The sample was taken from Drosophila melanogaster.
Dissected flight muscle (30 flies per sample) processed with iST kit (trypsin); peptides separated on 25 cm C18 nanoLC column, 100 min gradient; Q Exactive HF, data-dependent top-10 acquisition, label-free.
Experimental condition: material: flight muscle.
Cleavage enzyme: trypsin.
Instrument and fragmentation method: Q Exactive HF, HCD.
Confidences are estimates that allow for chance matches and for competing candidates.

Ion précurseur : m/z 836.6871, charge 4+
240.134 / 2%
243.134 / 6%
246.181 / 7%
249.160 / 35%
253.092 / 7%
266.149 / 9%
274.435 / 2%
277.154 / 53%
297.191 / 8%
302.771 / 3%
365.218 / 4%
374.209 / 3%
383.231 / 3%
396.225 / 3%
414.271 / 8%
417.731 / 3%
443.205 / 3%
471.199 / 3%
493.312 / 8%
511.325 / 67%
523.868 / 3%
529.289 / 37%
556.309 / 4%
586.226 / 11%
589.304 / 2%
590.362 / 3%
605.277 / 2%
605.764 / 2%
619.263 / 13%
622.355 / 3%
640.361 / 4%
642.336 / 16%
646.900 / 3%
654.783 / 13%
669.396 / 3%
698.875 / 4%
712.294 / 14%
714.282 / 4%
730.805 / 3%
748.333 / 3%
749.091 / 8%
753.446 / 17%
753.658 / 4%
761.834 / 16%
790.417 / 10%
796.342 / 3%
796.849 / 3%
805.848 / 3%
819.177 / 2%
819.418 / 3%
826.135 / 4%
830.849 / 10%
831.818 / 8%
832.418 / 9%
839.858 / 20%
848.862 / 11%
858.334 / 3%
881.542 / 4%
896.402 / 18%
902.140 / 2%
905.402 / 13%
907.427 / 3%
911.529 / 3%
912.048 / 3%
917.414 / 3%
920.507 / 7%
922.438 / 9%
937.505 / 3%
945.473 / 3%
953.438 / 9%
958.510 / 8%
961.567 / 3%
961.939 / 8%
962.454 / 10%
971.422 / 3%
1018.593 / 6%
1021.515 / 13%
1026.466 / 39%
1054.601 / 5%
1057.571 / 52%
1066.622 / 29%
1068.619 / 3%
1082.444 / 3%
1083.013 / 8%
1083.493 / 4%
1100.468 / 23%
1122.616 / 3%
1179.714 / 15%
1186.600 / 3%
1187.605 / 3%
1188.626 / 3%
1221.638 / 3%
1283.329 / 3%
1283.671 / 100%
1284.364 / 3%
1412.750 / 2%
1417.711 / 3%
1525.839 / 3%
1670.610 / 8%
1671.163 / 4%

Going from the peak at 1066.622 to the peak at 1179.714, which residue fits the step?
The interval measures 113.092 and matches leucine or isoleucine (L/I), residue mass 113.084.

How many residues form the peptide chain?
It has 32 residues.

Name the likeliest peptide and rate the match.
AFDHDGAGSIEHADVSSILEILGQKLEPPAVK 0.99

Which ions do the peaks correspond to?
243.134 [internal IE]; 246.181 [y2]; 253.092 [internal DH]; 266.149 [internal PPA]; 365.218 [internal PPAV]; 414.271 [y4]; 443.205 [a4]; 471.199 [b4]; 511.325 [y5]; 586.226 [b5]; 590.362 [y11++]; 619.263 [b12++]; 622.355 [y6-H2O]; 640.361 [y6]; 646.900 [y12++]; 654.783 [b13++]; 712.294 [b14++]; 714.282 [b7]; 753.446 [y7]; 761.834 [b15++]; 796.342 [b16-H2O++]; 796.849 [b16-H2O++ iso1]; 832.418 [precursor-NH3++++]; 839.858 [b17-H2O++]; 848.862 [b17++]; 858.334 [b9]; 881.542 [y8]; 896.402 [b18-H2O++]; 905.402 [b18++]; 911.529 [y17++]; 958.510 [y28+++]; 961.939 [b19++]; 971.422 [b10]; 1018.593 [y19++]; 1026.466 [b20++]; 1066.622 [y10]; 1082.444 [b11-H2O]; 1083.013 [b21++]; 1100.468 [b11]; 1122.616 [y21++]; 1179.714 [y11]

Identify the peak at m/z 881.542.
The peak at m/z 881.542 is the ion y8, which here means the last 8 residues (KLEPPAVK), charge 1+.

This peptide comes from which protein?
RH03361p (TpnC4, Q8SZM6), residues 20 to 51.

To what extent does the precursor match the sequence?
The calculated value is m/z 836.6847, and the resulting error is +2.9 ppm.

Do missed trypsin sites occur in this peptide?
Missed cleavage count: 1; located after K25.